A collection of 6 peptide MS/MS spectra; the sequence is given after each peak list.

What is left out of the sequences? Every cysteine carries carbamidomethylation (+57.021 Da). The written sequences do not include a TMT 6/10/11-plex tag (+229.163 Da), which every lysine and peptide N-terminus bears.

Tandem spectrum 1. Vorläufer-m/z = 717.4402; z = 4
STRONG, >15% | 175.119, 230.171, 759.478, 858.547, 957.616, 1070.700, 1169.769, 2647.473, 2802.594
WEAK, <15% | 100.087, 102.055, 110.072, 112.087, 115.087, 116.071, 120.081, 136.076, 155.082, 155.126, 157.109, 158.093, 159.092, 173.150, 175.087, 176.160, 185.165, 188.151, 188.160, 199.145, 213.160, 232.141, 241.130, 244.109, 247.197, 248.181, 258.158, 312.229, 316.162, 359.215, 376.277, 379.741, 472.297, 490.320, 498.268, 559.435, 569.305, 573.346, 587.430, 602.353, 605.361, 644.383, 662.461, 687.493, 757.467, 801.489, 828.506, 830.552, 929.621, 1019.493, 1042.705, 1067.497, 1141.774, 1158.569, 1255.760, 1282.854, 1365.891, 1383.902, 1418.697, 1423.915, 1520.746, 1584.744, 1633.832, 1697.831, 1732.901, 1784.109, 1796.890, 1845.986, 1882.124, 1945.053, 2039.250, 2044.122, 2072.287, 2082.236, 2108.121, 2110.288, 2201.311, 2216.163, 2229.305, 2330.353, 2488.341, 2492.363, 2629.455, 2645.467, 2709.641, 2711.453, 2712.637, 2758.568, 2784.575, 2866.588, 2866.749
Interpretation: EITALAPSTMKIKIIAPPER
Chance of being right: 0.90
Modifications: only the fixed ones | Formula: C122[13C]12H231N28[15N]3O34S | Monoisotopic mass: 2865.7334 Da | Matched intensity: 16% | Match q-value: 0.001
Peak assignments: 102.06 Imm-E | 112.09 Imm-R-NH3 | 157.11 y1-H2O+ | 158.09 y1-NH3+ | 175.12 y1+ | 230.17 tag ion | 359.22 b1+ | 472.30 b2+ | 498.27 y4+ | 569.31 y5+ | 573.35 b3+ | 644.38 b4+ | 757.47 b5+ | 828.51 b6+ | 2039.25 y14+ | 2072.29 b13+ | 2110.29 y15+ | 2866.75 p+

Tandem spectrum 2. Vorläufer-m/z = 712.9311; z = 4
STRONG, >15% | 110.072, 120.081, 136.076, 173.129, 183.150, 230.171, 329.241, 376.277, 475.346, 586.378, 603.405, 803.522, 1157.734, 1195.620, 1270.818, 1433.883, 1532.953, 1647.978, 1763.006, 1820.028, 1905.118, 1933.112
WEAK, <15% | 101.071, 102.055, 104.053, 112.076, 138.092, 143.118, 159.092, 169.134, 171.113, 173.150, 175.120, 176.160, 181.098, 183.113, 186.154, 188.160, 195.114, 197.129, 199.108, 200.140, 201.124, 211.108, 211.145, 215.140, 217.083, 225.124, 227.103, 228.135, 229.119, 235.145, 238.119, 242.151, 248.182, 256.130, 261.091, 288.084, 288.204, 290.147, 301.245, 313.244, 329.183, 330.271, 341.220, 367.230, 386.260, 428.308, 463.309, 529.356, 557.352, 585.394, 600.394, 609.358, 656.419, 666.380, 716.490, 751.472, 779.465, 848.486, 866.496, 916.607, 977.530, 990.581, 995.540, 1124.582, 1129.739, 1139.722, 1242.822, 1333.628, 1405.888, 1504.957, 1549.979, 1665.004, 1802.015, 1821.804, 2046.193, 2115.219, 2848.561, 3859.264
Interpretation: VVEVGSKIYVDDGLISLQVK
Chance of being right: 0.99
Modifications: only the fixed ones | Formula: C122[13C]12H225N26[15N]3O37 | Monoisotopic mass: 2847.6930 Da | Matched intensity: 74% | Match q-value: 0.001 | From protein: Pyruvate kinase PKM (PKM, P14618)
Peak assignments: 101.07 Imm-Q | 102.06 Imm-E | 136.08 Imm-Y | 143.12 internal-GL-CO | 171.11 internal-GL | 173.13 internal-IS-CO | 183.11 internal-IS-H2O | 200.14 internal-QV-CO | 201.12 internal-IS | 211.11 internal-VE-H2O | 228.14 internal-QV | 229.12 internal-VE | 230.17 tag ion | 242.15 internal-LQ | 288.08 internal-DDG | 301.25 a1+ | 329.18 internal-SLQ | 329.24 b1+ | 341.22 internal-LQV | 376.28 y1+ | 428.31 b2+ | 475.35 y2+ | 529.36 a3+ | 557.35 b3+ | 585.39 y3-H2O+ | 586.38 y3-NH3+ | 603.41 y3+ | 656.42 b4+ | 716.49 y4+ | 803.52 y5+ | 916.61 y6+ | 1129.74 a7+ | 1139.72 b7-H2O+ | 1157.73 b7+ | 1242.82 a8+ | 1270.82 b8+ | 1405.89 a9+ | 1433.88 b9+ | 1504.96 a10+ | 1532.95 b10+ | 1647.98 b11+ | 1763.01 b12+ | 1802.02 b13-H2O+ | 1820.03 b13+ | 1905.12 a14+ | 1933.11 b14+ | 2046.19 b15+ | 2115.22 b16-H2O+

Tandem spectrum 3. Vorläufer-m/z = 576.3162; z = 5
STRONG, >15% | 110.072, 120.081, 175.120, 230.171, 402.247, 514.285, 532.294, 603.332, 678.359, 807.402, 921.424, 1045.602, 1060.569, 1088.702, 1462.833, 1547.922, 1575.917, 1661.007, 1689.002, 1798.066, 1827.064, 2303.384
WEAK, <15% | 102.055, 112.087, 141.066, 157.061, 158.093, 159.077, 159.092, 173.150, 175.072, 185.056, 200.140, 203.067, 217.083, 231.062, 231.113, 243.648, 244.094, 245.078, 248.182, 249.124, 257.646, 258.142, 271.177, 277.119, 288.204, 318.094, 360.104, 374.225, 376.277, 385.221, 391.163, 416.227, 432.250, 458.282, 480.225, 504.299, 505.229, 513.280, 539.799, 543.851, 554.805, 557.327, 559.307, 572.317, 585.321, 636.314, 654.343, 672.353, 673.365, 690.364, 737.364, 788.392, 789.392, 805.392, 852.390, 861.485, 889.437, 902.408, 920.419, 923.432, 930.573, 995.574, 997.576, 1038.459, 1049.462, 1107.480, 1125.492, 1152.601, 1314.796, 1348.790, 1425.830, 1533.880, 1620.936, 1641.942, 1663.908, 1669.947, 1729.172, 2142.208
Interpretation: CDKEKNLLHVTDTGVGM[+15.9949]TR
Chance of being right: 0.99
Modifications: oxidation on M17 | Formula: C113[13C]12H212N31[15N]3O38S2 | Monoisotopic mass: 2876.5457 Da | Matched intensity: 30% | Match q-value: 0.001 | From protein: Endoplasmin (HSP90B1, P14625)
Peak assignments: 102.06 Imm-E | 110.07 Imm-H | 112.09 Imm-R-NH3 | 158.09 y1-NH3+ | 175.12 y1+ | 230.17 tag ion | 416.23 y4-CH4SO+ | 480.23 y4+ | 505.23 b2+ | 572.32 y6-CH4SO+ | 636.31 y6+ | 673.37 y7-CH4SO+ | 737.36 y7+ | 788.39 y8-CH4SO+ | 852.39 y8+ | 889.44 y9-CH4SO+ | 1348.79 b5+ | 1462.83 b6+ | 1547.92 a7+ | 1575.92 b7+ | 1661.01 a8+ | 1689.00 b8+

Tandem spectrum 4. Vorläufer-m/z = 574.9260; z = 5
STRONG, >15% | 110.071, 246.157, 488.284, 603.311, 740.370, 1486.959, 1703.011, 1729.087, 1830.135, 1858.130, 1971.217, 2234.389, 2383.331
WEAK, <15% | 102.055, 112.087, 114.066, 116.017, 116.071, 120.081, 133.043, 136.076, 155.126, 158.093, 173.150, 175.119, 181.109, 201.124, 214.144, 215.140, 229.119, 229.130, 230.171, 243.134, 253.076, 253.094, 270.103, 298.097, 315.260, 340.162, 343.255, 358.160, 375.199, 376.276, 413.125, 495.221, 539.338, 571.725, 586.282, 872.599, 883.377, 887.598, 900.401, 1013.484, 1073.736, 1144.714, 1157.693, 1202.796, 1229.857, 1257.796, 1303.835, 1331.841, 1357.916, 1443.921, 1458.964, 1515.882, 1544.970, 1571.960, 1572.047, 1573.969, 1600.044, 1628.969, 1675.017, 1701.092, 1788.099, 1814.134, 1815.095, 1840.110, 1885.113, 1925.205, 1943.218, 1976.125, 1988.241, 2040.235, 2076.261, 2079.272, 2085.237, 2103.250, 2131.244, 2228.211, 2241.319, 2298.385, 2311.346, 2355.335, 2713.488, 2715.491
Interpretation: LTAKKQELEEICHDLEAR
Chance of being right: 0.99
Modifications: only the fixed ones | Formula: C116[13C]12H215N30[15N]3O38S | Monoisotopic mass: 2869.5940 Da | Matched intensity: 80% | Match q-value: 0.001 | From protein: Myosin-9 (MYH9, P35579)
Peak assignments: 102.06 Imm-E | 110.07 Imm-H | 112.09 Imm-R-NH3 | 133.04 Imm-C(cam) | 158.09 y1-NH3+ | 175.12 y1+ | 201.12 internal-DL-CO | 215.14 internal-EL-CO | 229.12 internal-DL | 229.13 y2-NH3+ | 230.17 tag ion | 243.13 internal-EL | 246.16 y2+ | 253.09 internal-HD | 270.10 internal-CH-CO | 298.10 internal-CH | 315.26 a1+ | 343.26 b1+ | 358.16 internal-DLE | 375.20 y3+ | 413.13 internal-CHD | 488.28 y4+ | 495.22 internal-HDLE | 586.28 y5-NH3+ | 603.31 y5+ | 740.37 y6+ | 872.60 b4+ | 883.38 y7-NH3+ | 900.40 y7+ | 1013.48 y8+ | 1229.86 b5+ | 1357.92 b6+ | 1458.96 a7+ | 1486.96 b7+ | 1572.05 a8+ | 1600.04 b8+ | 1701.09 a9+ | 1729.09 b9+ | 1830.14 a10+ | 1840.11 b10-H2O+ | 1858.13 b10+ | 1943.22 a11+ | 1971.22 b11+ | 2103.25 a12+ | 2131.24 b12+ | 2355.34 a14+ | 2383.33 b14+

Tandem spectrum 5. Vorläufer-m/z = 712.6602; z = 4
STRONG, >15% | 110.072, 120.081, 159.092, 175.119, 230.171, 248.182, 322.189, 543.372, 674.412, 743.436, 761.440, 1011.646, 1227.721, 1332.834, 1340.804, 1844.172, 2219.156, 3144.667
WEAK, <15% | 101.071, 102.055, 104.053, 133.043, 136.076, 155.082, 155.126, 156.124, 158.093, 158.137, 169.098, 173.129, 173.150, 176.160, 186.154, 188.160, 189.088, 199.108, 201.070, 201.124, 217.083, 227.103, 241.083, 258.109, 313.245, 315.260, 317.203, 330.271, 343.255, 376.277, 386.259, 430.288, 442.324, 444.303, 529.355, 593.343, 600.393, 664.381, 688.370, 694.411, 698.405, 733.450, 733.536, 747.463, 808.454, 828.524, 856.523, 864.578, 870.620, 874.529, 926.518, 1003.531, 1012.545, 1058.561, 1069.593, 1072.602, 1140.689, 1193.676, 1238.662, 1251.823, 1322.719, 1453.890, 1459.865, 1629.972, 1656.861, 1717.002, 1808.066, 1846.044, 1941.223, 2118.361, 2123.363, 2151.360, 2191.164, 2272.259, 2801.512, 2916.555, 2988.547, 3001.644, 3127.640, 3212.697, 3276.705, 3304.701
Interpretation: LTVMSLQESGLKVNQPASFAIR
Chance of being right: 0.99
Modifications: only the fixed ones | Formula: C121[13C]8H217N31[15N]2O36S | Monoisotopic mass: 2846.6094 Da | Matched intensity: 33% | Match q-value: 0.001 | From protein: Filamin-B (FLNB, O75369)
Peak assignments: 101.07 Imm-Q | 102.06 Imm-E | 104.05 Imm-M | 120.08 Imm-F | 158.09 y1-NH3+ | 175.12 y1+ | 230.17 tag ion | 315.26 a1+ | 343.26 b1+ | 444.30 b2+ | 543.37 b3+ | 593.34 y5+ | 664.38 y6+ | 674.41 b4+ | 733.45 a5+ | 743.44 b5-H2O+ | 761.44 b5+ | 856.52 b6-H2O+ | 874.53 b6+ | 1003.53 y9+ | 1459.87 y11+ | 1629.97 y13+ | 1717.00 y14+ | 1846.04 y15+

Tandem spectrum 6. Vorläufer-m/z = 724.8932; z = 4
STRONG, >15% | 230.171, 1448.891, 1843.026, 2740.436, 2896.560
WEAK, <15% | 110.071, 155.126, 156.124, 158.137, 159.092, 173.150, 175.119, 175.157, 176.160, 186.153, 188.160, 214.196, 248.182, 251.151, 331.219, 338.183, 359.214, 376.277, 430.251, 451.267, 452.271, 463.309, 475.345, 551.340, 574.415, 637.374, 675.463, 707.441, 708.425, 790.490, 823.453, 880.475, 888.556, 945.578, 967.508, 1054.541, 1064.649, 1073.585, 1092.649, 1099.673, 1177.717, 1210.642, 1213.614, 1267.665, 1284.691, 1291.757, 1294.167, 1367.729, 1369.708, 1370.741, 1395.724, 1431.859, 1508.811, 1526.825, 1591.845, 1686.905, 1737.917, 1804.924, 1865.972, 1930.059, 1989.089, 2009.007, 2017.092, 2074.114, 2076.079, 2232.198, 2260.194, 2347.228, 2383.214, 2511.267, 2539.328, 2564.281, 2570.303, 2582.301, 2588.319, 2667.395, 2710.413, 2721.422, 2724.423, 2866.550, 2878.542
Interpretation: EATKGFYDKDSSGWSSSK
Chance of being right: 0.99
Modifications: only the fixed ones | Formula: C118[13C]16H206N26[15N]4O40 | Monoisotopic mass: 2895.5426 Da | Matched intensity: 40% | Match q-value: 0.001 | From protein: ATP-dependent RNA helicase DDX3X (DDX3X, O00571)
Peak assignments: 159.09 Imm-W | 230.17 tag ion | 331.22 a1+ | 359.21 b1+ | 376.28 y1+ | 430.25 b2+ | 463.31 y2+ | 637.37 y4+ | 823.45 y5+ | 880.48 y6+ | 888.56 b4+ | 945.58 b5+ | 967.51 y7+ | 1054.54 y8+ | 1064.65 a6+ | 1092.65 b6+ | 1370.74 b8+ | 1508.81 y10-H2O+ | 1526.83 y10+ | 1804.92 y12+ | 1843.03 b10+ | 1930.06 b11+ | 1989.09 a12+ | 2009.01 y14+ | 2017.09 b12+ | 2074.11 b13+ | 2232.20 a14+ | 2260.19 b14+ | 2347.23 b15+ | 2896.56 p+

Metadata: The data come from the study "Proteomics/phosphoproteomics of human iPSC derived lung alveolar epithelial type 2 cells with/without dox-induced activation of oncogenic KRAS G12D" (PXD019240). Material from Homo sapiens was analysed. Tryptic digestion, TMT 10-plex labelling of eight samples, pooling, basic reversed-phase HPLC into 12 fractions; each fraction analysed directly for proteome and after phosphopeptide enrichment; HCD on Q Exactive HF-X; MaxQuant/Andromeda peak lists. Protease: trypsin. Recorded on Q Exactive HF-X. The software merged each recognised isotope cluster into one peak at charge 1.